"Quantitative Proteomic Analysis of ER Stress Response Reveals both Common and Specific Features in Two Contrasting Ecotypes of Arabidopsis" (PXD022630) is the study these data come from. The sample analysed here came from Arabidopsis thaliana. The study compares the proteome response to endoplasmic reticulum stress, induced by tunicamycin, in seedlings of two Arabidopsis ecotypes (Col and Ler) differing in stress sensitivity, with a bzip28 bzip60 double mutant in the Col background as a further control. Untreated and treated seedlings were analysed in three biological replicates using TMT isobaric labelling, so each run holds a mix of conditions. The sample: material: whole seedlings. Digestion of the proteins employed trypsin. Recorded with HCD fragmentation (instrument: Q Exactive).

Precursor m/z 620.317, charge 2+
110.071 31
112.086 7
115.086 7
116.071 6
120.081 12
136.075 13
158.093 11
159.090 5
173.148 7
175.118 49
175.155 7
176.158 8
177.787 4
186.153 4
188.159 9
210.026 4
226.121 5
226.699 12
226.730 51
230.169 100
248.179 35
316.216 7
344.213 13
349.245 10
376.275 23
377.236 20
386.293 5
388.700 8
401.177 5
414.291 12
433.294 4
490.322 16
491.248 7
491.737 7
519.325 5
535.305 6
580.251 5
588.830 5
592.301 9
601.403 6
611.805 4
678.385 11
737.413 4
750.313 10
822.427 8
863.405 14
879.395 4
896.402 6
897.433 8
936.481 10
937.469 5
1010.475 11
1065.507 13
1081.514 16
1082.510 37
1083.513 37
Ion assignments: y(1)+ = 175.12 | y(7)+ = 750.31 | y(8)+ = 863.41 | b(1)+ = 377.24 | b(2)+ = 490.32 | b(4)+ = 678.39 | b(6)+ = 822.43 | b(7)+ = 936.48 | b(8)+ = 1065.51 | y(1)-NH3+ = 158.09 | y(3)-NH3+ = 401.18 | a(1)+ = 349.25 | precursor-NH3++ = 611.81 | imm(R-NH3) = 112.09 | imm(F) = 120.08 | cleaved tag = 230.17 | b(7)+ iso1 = 937.47
Possible peptides:
- [TMT6plex]-FLMGSGNER (prob. 99%)
Elemental formula: C50[13C]4H87N14[15N]O16S
Calculated mass: 1238.6280 Da
Intensity explained: 40%
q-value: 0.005
Measured neutral mass: 1238.619 Da